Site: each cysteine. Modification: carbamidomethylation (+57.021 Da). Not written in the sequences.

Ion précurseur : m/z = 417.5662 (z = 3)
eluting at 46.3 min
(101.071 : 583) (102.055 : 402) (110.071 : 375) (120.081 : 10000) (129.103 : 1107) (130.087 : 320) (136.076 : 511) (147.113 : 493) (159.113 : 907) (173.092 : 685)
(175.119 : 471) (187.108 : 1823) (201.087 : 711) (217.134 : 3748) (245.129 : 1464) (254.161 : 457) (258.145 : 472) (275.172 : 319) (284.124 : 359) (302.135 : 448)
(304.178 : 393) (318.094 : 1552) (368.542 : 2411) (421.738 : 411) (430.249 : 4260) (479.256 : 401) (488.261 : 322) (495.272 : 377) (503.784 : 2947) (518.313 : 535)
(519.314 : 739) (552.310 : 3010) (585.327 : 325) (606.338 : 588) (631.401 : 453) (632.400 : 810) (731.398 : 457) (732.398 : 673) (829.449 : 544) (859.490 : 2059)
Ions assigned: 147.113 [y1]; 275.172 [y2]; 606.338 [y5]; 859.490 [y7]; 430.249 [y7++]; 503.784 [y8++]; 552.310 [y9++]; 368.542 [y9+++]; 245.129 [b2]; 129.103 [y1-H2O]; 130.087 [y1-NH3]; 258.145 [y2-NH3]; 421.738 [y7-NH3++]; 495.272 [y8-NH3++]; 217.134 [a2]; 254.161 [internal-PR]; 585.327 [internal-PRPPH]; 101.071 [imm Q]; 110.071 [imm H]; 120.081 [imm F]
Assignment: FPFPRPPHQK
Estimated confidence: 99%
PTMs: none; Chemical formula: C61H87N17O12; Monoisotopic mass: 1249.6720 Da; Precursor mass error: +3.8 ppm; Intensity explained: 73%; Cleavages seen: 6 of 9; Precursor neutral mass: 1249.677 Da; Cleavage: one end was not made by the enzyme

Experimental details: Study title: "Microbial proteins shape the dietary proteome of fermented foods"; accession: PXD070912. Sample conditions: material: tempeh; extract: SDS lysate, S-Trap tryptic peptides. The proteins had been digested by trypsin. MS/MS on Orbitrap Exploris 480, fragmentation by HCD.